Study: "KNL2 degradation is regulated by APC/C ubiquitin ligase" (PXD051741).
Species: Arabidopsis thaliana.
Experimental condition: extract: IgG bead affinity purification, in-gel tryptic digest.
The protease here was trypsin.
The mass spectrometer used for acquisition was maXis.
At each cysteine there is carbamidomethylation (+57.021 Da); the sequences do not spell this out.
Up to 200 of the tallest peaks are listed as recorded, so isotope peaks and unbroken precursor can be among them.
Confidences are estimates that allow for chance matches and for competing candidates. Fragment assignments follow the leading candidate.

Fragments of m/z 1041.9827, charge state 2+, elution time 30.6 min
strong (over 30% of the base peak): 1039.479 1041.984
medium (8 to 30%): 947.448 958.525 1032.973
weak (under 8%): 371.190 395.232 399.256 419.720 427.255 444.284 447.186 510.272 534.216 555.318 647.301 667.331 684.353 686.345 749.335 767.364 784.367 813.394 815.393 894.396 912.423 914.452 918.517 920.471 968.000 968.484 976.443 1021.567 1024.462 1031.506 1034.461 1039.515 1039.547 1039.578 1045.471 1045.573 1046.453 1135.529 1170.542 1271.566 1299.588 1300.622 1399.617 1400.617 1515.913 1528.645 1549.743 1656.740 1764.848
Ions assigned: 427.255 [b4], 447.186 [y4], 534.216 [y5], 555.318 [b5], 647.301 [y6], 667.331 [b6-NH3], 684.353 [b6], 784.367 [y7], 813.394 [b7], 894.396 [y8-H2O], 912.423 [y8], 914.452 [b8], 947.448 [b16^2], 976.443 [y17-H2O^2], 1032.973 [precursor-H2O^2], 1041.984 [precursor^2], 1299.588 [b11], 1399.617 [y12], 1400.617 [y12 iso1], 1528.645 [y13], 1549.743 [b13], 1656.740 [y14], 1764.848 [b15]
Proposed peptide: IAEIQEETEQQHISQEGN, high, 99%
Modifications: none; Chemical formula: C85H135N25O36; Calculated monoisotopic mass: 2081.9502 Da; Precursor mass error: +0.3 ppm; Matched intensity: 66%; Measured neutral mass: 2081.951 Da; Order taken from the database: I1-I4, E9-Q10, G17-N18